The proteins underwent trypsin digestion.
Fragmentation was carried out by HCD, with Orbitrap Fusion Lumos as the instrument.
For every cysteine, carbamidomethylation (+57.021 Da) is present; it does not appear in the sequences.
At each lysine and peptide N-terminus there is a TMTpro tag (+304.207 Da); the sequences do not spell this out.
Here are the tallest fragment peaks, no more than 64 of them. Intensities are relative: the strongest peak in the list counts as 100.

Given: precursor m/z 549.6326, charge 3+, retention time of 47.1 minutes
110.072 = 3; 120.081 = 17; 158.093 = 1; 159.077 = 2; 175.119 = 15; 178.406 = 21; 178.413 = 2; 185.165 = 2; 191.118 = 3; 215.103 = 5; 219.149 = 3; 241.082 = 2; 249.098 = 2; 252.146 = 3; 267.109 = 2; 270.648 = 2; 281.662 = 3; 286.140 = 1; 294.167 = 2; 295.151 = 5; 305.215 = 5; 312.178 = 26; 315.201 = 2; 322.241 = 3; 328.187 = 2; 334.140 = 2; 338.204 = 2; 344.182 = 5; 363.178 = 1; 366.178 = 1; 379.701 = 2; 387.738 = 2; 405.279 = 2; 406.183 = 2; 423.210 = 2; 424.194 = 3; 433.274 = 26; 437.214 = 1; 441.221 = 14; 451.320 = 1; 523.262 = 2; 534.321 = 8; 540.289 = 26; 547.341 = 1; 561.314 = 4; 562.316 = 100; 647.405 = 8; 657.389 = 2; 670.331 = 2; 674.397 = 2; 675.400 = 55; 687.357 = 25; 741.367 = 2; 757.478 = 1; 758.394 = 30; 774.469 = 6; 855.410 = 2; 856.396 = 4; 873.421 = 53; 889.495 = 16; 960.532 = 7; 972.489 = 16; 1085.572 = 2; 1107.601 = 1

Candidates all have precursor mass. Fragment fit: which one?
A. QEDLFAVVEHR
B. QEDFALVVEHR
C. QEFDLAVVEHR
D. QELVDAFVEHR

Answer: D
Matches among the b and y ions: 9 for A, 9 for B, 9 for C and 20 for D.

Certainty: near certain
Peak annotations:
110.07 imm H
120.08 imm F
158.09 y1-17
175.12 y1
215.10 int(VD)
249.10 int(EH-18)
267.11 int(EH)
270.65 y4^2
286.14 int(VDA)
294.17 y2-18
295.15 y2-17
305.22 whole tag
312.18 y2
328.19 int(LVD)
334.14 int(DAF)
344.18 y5^2
366.18 int(VEH)
379.70 y6^2
405.28 a1
423.21 y3-18
424.19 y3-17
433.27 b1
437.21 y7^2
441.22 y3
523.26 y4-17
534.32 a2
540.29 y4
562.32 b2
647.41 a3
657.39 b3-18
670.33 y5-17
675.40 b3
687.36 y5
741.37 y6-17
758.39 y6
774.47 b4
855.41 y7-18
856.40 y7-17
873.42 y7
889.50 b5
960.53 b6
972.49 y8
1085.57 y9
1107.60 b7